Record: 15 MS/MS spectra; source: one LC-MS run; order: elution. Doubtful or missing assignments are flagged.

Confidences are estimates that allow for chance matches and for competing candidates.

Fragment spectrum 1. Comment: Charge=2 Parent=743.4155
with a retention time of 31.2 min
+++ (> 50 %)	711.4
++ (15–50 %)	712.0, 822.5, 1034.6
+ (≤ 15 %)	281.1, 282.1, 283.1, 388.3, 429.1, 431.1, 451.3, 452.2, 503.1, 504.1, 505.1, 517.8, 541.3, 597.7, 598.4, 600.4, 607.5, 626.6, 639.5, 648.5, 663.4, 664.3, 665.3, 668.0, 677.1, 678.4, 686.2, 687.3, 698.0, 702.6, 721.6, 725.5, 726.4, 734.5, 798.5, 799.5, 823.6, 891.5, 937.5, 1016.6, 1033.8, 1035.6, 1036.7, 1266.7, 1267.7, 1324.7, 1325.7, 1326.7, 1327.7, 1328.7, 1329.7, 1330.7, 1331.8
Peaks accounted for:
- y1, 451.3
- y3, 607.5
- y6, 822.5
- y8, 1034.6
- b1, 452.2
- b3, 664.3
- precursor-H2O^2, 734.5
- b3 isotope, 665.3
- y6 isotope, 823.6
Sequence: [+304.2071]-M[+15.9949]PN[+0.9840]GSAGVK[+304.2071]
Assignment confidence: confident

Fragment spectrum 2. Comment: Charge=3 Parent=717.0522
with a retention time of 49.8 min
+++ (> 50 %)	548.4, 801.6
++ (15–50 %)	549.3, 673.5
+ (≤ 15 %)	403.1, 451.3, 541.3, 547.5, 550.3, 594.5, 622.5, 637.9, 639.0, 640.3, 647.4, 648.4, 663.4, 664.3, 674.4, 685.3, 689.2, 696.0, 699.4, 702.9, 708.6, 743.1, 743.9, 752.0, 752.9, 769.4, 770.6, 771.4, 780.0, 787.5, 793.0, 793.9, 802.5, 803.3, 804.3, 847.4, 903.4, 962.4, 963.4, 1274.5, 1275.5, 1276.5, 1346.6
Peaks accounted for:
- y1, 451.3
- y2, 548.4
- y3, 647.4
- y9^2, 594.5
- b4, 847.4
- b5, 962.4
- b9, 1274.5
- b9^2, 637.9
- b10^2, 673.5
- b11^2, 752.0
- b12^2, 801.6
- y4-NH3, 787.5
- b10-H2O^2, 664.3
- b11-H2O^2, 743.1
- y2 isotope, 549.3
- y3 isotope, 648.4
- b5 isotope, 963.4
- b9 isotope, 1275.5
Sequence: [+304.2071]-EYYSDPSGAAR[+0.9840]VPK[+304.2071]
Assignment confidence: fairly confident

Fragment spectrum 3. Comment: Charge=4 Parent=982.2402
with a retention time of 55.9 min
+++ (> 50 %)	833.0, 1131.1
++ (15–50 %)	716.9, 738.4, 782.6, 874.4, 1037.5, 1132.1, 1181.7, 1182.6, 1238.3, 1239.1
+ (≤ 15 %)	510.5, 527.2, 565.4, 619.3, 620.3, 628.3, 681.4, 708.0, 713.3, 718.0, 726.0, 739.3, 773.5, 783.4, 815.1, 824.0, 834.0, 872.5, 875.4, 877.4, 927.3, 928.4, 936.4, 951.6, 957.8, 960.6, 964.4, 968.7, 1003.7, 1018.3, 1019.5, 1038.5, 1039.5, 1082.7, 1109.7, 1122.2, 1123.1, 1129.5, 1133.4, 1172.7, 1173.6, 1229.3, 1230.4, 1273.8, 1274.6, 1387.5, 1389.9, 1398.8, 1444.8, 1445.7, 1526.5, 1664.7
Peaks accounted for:
- y5, 619.3
- y8, 874.4
- y11, 1129.5
- y11^2, 565.4
- b5, 738.4
- b7, 936.4
- b8, 1037.5
- b13^2, 726.0
- b14^2, 782.6
- b15, 1664.7
- b15^2, 833.0
- b18^2, 960.6
- b8-H2O, 1019.5
- y5 isotope, 620.3
- b5 isotope, 739.3
- y8 isotope, 875.4
- b8 isotope, 1038.5
Sequence: [+304.2071]-SGTSTPTTPGSTAITPGTPPSYSSRTPGTPGTPSYPR with an M+2 precursor
Assignment confidence: tentative

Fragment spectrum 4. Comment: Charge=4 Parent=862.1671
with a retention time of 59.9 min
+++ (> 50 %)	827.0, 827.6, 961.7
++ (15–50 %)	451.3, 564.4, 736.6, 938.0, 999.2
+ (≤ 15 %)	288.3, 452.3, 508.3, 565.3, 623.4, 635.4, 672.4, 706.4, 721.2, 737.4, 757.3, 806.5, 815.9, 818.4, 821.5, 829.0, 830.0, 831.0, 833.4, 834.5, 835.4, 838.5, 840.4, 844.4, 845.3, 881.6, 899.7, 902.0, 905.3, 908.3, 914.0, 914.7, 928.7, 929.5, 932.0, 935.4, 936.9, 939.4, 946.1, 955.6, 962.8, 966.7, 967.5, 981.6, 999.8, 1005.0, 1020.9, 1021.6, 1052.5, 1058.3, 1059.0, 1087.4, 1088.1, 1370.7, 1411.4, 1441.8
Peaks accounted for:
- y1, 451.3
- y2, 564.4
- y3, 635.4
- y4, 706.4
- y5, 835.4
- y7, 1021.6
- y22^3, 999.2
- b6^2, 672.4
- b7^2, 736.6
- b12^2, 1005.0
- b19^2, 1370.7
- b21^2, 1441.8
- y13-H3PO4^2 or y5-NH3, 818.4
- b11-NH3^2 or b11-H2O^2, 932.0
- y2 isotope, 565.3
Sequence: [+304.2071]-FTDK[+304.2071]DQQPSGS[+79.9663]EGEDDDAEAALK[+304.2071]
Assignment confidence: tentative
Competing matches: [+304.2071]-FTDK[+304.2071]DQQPS[+79.9663]GSEGEDDDAEAALK[+304.2071] (doubtful)
Too few site-determining ions to place the modification firmly.

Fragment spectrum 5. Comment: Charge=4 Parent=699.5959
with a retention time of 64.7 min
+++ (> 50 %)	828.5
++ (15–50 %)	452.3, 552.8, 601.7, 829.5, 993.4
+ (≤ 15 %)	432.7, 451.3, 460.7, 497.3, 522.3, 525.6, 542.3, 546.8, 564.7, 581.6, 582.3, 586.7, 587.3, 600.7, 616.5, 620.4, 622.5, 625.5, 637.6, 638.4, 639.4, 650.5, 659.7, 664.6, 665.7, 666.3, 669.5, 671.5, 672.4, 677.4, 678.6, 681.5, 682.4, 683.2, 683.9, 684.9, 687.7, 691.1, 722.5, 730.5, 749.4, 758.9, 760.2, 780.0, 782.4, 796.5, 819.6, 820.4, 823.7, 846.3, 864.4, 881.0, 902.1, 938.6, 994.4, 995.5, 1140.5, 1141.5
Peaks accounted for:
- y1, 451.3
- y2, 522.3
- y3, 669.5
- y8^2, 622.5
- y9^2, 665.7
- y11^2, 780.0
- y12^2, 828.5
- y12^3, 552.8
- y13^3, 601.7
- b1, 452.3
- b3, 620.4
- b4, 749.4
- b5, 864.4
- b6, 993.4
- b7, 1140.5
- b13^2, 881.0
- y12-H2O^2, 819.6
- b6 isotope, 994.4
- b7 isotope, 1141.5
Sequence: [+304.2071]-FPAEDEFPDLSAHN[+0.9840]NHM[+15.9949]AK[+304.2071]
Assignment confidence: fairly confident
Competing matches: [+304.2071]-FPAEDEFPDLSAHNN[+0.9840]HM[+15.9949]AK[+304.2071] (doubtful)
Too few site-determining ions to place the modification firmly.

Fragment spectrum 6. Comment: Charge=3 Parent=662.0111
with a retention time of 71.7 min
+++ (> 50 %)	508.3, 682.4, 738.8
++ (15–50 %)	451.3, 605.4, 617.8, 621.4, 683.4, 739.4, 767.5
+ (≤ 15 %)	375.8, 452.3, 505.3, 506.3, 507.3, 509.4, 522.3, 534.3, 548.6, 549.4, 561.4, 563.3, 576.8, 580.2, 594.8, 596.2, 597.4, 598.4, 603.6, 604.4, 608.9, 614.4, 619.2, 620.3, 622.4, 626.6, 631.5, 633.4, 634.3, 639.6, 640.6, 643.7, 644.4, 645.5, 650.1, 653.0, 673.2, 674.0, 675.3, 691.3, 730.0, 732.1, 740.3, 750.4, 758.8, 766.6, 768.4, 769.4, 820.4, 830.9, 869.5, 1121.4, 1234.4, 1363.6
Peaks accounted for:
- y1, 451.3
- y2, 508.3
- y3, 621.4
- y4, 750.4
- b2, 534.3
- b5, 869.5
- b7, 1121.4
- b8, 1234.4
- b8^2, 617.8
- b9, 1363.6
- b10^2, 738.8
- b11^2, 767.5
- b10-H2O^2, 730.0
- y8^2 or b8-H2O^2, 608.9
- b9^2 or y9^2, 682.4
- y1 isotope, 452.3
- y2 isotope, 509.4
- y3 isotope, 622.4
Sequence: [+304.2071]-NDSFTTC[+47.9847]IELGK[+304.2071]
Assignment confidence: leaning

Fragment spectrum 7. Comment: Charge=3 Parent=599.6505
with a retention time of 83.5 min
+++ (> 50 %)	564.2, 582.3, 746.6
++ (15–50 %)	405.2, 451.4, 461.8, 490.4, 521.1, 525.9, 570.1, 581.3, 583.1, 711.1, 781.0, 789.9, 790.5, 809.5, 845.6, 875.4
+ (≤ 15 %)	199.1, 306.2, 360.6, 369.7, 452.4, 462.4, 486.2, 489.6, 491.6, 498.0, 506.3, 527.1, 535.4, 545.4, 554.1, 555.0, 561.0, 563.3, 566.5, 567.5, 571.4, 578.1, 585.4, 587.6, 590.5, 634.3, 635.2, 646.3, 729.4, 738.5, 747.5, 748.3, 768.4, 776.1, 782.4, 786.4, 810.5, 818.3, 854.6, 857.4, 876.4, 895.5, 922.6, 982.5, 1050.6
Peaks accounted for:
- y3, 306.2
- y5, 506.3
- y6, 634.3
- y8, 818.3
- y9, 875.4
- b4, 738.5
- b5, 809.5
- b5^2, 405.2
- b6, 922.6
- b6^2, 461.8
- b7^2, 490.4
- b8, 1050.6
- b8^2, 525.9
- b9^2, 582.3
- b11^2, 711.1
- b12^2, 746.6
- b13^2, 789.9
- b14^2, 854.6
- y7-H2O, 729.4
- b2-NH3, 563.3
- b13-H2O^2, 781.0
- b14-H2O^2, 845.6
- y6 isotope, 635.2
- b5 isotope, 810.5
- y9 isotope, 876.4
Sequence: [+304.2071]-FQSAAIGALQEASEA
Assignment confidence: fairly confident

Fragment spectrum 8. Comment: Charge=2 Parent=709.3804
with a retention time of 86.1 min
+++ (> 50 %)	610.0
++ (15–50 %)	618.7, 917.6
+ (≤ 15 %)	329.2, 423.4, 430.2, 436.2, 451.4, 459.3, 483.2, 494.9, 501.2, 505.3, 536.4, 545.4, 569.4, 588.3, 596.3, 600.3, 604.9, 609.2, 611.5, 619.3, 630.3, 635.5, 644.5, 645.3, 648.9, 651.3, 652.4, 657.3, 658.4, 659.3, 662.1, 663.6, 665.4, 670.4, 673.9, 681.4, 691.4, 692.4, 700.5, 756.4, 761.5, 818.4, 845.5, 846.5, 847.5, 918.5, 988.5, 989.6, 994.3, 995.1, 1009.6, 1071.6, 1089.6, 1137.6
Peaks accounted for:
- y2, 329.2
- y4, 501.2
- y6, 657.3
- b4, 761.5
- b6, 917.6
- b7, 988.5
- b8, 1089.6
- precursor-H2O^2, 700.5
- y6 isotope, 658.4
- b6 isotope, 918.5
- b7 isotope, 989.6
Sequence: [+304.2071]-EDIVGVATFY
Assignment confidence: fairly confident

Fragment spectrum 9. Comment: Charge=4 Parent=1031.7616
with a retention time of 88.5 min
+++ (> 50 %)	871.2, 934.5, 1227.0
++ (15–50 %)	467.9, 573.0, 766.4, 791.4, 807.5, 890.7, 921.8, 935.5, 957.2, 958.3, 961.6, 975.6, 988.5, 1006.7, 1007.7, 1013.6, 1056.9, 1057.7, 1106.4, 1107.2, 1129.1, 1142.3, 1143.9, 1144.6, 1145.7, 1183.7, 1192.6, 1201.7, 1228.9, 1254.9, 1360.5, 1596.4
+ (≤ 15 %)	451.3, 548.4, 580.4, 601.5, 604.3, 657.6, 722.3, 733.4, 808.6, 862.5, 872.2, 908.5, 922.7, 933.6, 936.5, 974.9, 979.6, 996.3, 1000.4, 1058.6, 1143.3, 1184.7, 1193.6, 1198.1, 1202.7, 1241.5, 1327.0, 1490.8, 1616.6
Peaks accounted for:
- y1, 451.3
- y2, 580.4
- y4, 766.4
- y6, 934.5
- y6^2, 467.9
- y8, 1144.6
- y8^2, 573.0
- y9, 1201.7
- y9^2, 601.5
- y15^2, 921.8
- y16^2, 957.2
- y17^2, 1006.7
- y22^2, 1254.9
- y24^2, 1327.0
- b4, 722.3
- b9, 1241.5
- b13, 1616.6
- b17^2, 1000.4
- b18^2, 1056.9
- b19^2, 1106.4
- b20^2, 1142.3
- b21^2, 1192.6
- b5-H3PO4, 791.4
- y14^2 or b5-H2O, 871.2
- b21-H2O^2 or y9-H2O, 1183.7
- y6 isotope, 935.5
- y8 isotope, 1145.7
- y9 isotope, 1202.7
Sequence: [+304.2071]-C[+57.0215]GEAS[+79.9663]PPSAAC[+57.0215]GSPASQLVATPSLELGPIPAGEEK[+304.2071]
Assignment confidence: leaning
Competing matches: [+304.2071]-C[+57.0215]GEASPPSAAC[+57.0215]GS[+79.9663]PASQLVATPSLELGPIPAGEEK[+304.2071] (doubtful); [+304.2071]-C[+57.0215]GEASPPS[+79.9663]AAC[+57.0215]GSPASQLVATPSLELGPIPAGEEK[+304.2071] (doubtful)
Too few site-determining ions to place the modification firmly.

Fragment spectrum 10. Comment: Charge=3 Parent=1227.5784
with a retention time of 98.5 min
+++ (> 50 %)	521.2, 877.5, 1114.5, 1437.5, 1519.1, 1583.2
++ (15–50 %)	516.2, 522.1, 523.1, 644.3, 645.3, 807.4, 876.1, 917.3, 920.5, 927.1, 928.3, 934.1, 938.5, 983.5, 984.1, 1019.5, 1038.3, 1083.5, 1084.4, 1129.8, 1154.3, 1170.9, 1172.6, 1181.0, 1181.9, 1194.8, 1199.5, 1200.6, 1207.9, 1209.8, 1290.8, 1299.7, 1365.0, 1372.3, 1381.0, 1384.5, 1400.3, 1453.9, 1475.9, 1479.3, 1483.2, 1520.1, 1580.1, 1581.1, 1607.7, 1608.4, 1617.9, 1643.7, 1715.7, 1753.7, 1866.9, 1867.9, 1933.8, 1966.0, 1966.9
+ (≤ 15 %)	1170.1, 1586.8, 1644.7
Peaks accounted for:
- y4, 516.2
- y5, 644.3
- y6, 807.4
- y7, 920.5
- y8, 1083.5
- y12, 1586.8
- y13, 1643.7
- b6, 938.5
- b12, 1607.7
- b15^2, 984.1
- b16^2, 1019.5
- b19^2, 1170.1
- b21^2, 1299.7
- b22^2, 1381.0
- b23^2, 1437.5
- b24^2, 1519.1
- b25^2, 1583.2
- b28^2, 1753.7
- b21-H2O^2, 1290.8
- y23^2 or b22-H2O^2, 1372.3
- y5 isotope, 645.3
- y8 isotope, 1084.4
- y13 isotope, 1644.7
Sequence: [+304.2071]-C[+57.0215]SALSDPSQ[+0.9840]DLQFIVAGDEC[+57.0215]VYLYQPDER
Assignment confidence: doubtful
Competing matches: [+304.2071]-C[+57.0215]SALSDPSQDLQ[+0.9840]FIVAGDEC[+57.0215]VYLYQPDER (doubtful)
Too few site-determining ions to place the modification firmly.

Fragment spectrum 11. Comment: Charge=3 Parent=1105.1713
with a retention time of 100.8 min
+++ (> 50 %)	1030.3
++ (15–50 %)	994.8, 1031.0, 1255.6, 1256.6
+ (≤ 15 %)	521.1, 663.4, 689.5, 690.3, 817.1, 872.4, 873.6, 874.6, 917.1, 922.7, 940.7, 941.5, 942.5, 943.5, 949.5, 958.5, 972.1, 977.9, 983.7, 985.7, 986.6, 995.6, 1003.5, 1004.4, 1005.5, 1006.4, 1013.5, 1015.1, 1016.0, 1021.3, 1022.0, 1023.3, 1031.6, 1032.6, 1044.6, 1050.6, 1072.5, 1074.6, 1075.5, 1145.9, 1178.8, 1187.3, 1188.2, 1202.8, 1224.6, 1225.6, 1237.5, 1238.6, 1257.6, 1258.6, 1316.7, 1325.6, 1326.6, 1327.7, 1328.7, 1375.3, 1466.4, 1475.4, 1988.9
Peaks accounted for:
- y8, 941.5
- y11, 1255.6
- y12, 1326.6
- y17, 1988.9
- b8, 1224.6
- b9, 1325.6
- b14^2, 994.8
- b15^2, 1030.3
- b18^2, 1187.3
- b14-H2O^2, 985.7
- y8 isotope, 942.5
- b8 isotope, 1225.6
- y11 isotope, 1256.6
Sequence: [+304.2071]-GFSQEELETC[+57.0215]M[+15.9949]INQAPGC[+57.0215]PDYSILSF
Assignment confidence: tentative

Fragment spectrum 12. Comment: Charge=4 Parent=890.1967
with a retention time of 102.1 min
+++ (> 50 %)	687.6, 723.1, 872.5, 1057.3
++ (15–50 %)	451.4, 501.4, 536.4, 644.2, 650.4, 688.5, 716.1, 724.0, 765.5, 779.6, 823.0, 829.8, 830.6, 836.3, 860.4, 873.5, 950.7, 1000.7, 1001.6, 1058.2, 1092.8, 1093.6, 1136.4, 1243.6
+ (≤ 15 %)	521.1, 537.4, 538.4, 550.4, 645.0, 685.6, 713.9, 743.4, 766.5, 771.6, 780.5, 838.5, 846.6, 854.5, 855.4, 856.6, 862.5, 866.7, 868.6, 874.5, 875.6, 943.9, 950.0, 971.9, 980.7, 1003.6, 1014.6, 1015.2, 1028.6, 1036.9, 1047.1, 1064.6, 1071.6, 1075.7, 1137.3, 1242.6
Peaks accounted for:
- y1, 451.4
- y2, 550.4
- y8^2, 644.2
- y9^2, 687.6
- y10^2, 723.1
- y12^2, 836.3
- y14^2, 950.0
- y15^2, 1014.6
- b2, 521.1
- b3, 650.4
- b14^2, 1000.7
- b15^2, 1057.3
- b16^2, 1092.8
- b6-H2O, 1003.6
- b4 or y11^2, 779.6
- b17^2 or b7, 1136.4
Sequence: [+304.2071]-SEEELEDYMVEIDILASC[+57.0215]DHPNIVK[+304.2071] with an M+1 precursor
Assignment confidence: leaning
Competing matches: [+304.2071]-SEEELEDYMVEIDILASC[+57.0215]DHPN[+0.9840]IVK[+304.2071] (doubtful)
The extra dalton could be deamidation or an isotope peak.

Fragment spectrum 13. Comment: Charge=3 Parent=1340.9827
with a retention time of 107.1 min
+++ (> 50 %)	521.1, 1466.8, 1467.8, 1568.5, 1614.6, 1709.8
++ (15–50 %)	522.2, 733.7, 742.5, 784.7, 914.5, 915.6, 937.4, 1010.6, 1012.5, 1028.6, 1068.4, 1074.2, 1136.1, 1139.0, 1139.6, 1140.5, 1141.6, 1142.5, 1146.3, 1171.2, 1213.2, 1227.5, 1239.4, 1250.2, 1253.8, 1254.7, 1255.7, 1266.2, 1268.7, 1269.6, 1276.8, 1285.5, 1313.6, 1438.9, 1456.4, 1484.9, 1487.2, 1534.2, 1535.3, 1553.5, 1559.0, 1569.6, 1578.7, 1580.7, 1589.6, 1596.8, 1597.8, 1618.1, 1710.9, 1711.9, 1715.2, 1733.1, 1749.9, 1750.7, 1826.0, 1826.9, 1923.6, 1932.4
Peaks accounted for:
- y7, 914.5
- y9, 1141.6
- y10, 1254.7
- y12, 1466.8
- y18^2, 1074.2
- y21^2, 1268.7
- b6, 937.4
- b7, 1068.4
- b8, 1139.6
- b11^2, 742.5
- b12, 1596.8
- b13, 1709.8
- b25^2, 1553.5
- y8-NH3, 1010.6
- b12-H2O, 1578.7
- y9 isotope, 1142.5
- b12 isotope, 1597.8
- b13 isotope, 1710.9
Sequence: [+304.2071]-ATSEEDMAQDTIIYTDESFTPDLNIFQDVLHR with an M+2 precursor
Assignment confidence: fairly confident

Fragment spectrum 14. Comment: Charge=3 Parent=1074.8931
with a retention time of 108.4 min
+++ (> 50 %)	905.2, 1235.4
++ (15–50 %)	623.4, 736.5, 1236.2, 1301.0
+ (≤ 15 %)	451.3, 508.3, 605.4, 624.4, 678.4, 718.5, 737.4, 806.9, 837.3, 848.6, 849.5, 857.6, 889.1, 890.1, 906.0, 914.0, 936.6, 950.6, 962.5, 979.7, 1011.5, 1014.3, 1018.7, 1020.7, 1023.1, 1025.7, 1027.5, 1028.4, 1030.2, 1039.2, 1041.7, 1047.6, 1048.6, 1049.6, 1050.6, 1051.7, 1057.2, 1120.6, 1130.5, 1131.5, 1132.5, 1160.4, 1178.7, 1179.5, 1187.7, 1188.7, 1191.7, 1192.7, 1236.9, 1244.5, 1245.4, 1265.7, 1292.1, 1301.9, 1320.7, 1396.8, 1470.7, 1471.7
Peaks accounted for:
- y1, 451.3
- y2, 508.3
- y3, 623.4
- y4, 736.5
- y5, 849.5
- y6, 950.6
- y8, 1178.7
- y9, 1265.7
- y10, 1396.8
- b8, 1120.6
- b9, 1191.7
- b10, 1320.7
- b12^2, 806.9
- b13^2, 857.6
- b14^2, 914.0
- b15^2, 979.7
- b16^2, 1023.1
- b19^2, 1187.7
- b21^2, 1301.0
- y3-H2O, 605.4
- y4-H2O, 718.5
- y7-H2O, 1047.6
- b13-H2O^2, 848.6
- b14-H2O^2, 905.2
- b20-H2O^2, 1235.4
- a4, 678.4
- y3 isotope, 624.4
- y4 isotope, 737.4
- y8 isotope, 1179.5
- b9 isotope, 1192.7
Sequence: [+304.2071]-AQN[+0.9840]STELAAEEYTLMSIDTIIN[+0.9840]GK[+304.2071]
Assignment confidence: leaning
Competing matches: [+304.2071]-AQ[+0.9840]NSTELAAEEYTLMSIDTIIN[+0.9840]GK[+304.2071] (doubtful)
Too few site-determining ions to place the modification firmly.

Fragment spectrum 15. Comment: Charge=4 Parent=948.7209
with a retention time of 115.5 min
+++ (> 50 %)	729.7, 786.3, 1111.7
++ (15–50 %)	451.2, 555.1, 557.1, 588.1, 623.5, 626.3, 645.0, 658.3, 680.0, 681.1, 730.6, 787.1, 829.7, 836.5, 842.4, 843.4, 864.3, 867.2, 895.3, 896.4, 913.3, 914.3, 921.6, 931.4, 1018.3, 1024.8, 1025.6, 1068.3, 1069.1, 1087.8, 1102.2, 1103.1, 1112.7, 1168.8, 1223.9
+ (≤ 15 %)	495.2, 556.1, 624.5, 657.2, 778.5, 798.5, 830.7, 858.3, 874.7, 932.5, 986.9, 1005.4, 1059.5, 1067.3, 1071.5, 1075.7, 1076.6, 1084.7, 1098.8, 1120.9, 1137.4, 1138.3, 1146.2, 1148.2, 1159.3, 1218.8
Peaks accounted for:
- y5, 626.3
- y7, 842.4
- y8, 913.3
- y10, 1071.5
- y17^2, 867.2
- y20^2, 1024.8
- y21^2, 1068.3
- y22^2, 1111.7
- b9^2, 623.5
- b13^2, 829.7
- b20^2, 1137.4
- b21^2, 1218.8
- y8-NH3, 896.4
- y18^2 or y8-H2O, 895.3
Sequence: [+304.2071]-VLVNLSEDALVLSSEEGAAAYN[+0.9840]GIGTATN[+0.9840]GSFC[+57.0215]R
Assignment confidence: tentative

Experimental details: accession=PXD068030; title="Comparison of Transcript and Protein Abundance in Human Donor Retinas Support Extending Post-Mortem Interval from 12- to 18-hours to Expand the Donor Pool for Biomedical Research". Biological source: Homo sapiens. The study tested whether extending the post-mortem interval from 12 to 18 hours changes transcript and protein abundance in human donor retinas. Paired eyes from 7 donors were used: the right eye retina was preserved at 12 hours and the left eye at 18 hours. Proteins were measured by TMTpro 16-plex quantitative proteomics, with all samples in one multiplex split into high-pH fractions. Recorded for this sample: material: retina (macular punch inferior to fovea); mixed in multiplex: post-mortem interval 12 h and 18 h, 7 donors; fraction: high pH fraction 22% acetonitrile. Digestion enzyme: trypsin. The measurements used Orbitrap Eclipse as the mass spectrometer and CID for fragmentation. The fragment scans are low resolution (about ±0.5 m/z).